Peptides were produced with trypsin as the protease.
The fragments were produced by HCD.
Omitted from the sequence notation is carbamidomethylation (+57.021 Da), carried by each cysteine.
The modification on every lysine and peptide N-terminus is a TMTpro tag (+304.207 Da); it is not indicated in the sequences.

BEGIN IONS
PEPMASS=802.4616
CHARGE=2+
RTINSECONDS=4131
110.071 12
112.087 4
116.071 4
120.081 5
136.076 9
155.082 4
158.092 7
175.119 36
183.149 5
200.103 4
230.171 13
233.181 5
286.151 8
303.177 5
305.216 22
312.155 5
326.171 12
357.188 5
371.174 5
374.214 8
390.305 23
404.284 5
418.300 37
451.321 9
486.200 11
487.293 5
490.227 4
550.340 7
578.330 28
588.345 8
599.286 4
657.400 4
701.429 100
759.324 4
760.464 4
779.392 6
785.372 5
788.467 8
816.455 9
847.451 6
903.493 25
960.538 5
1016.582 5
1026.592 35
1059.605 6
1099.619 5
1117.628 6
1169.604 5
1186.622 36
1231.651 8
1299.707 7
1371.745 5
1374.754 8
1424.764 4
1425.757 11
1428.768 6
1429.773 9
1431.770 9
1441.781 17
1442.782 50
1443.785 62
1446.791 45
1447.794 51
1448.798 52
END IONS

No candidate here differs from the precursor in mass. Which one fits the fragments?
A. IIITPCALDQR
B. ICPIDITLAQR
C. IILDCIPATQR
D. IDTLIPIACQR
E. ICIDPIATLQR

ICPIDITLAQR, labeled B. Matched b and y ions per candidate: 4 for A, 15 for B, 4 for C, 4 for D and 10 for E.

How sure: 99%
Annotation: 112.087 immonium R-NH3, 158.092 y1-NH3, 175.119 y1, 200.103 internal AQ, 286.151 y2-NH3, 303.177 y2, 305.216 tag ion, 326.171 internal PID, 357.188 y3-NH3, 371.174 internal CPI, 374.214 y3, 390.305 a1, 418.300 b1, 486.200 internal CPID, 487.293 y4, 550.340 a2, 578.330 b2, 588.345 y5, 701.429 y6, 788.467 b4, 816.455 y7, 903.493 b5, 1016.582 b6, 1026.592 y9, 1099.619 b7-H2O, 1117.628 b7, 1169.604 y10-NH3, 1186.622 y10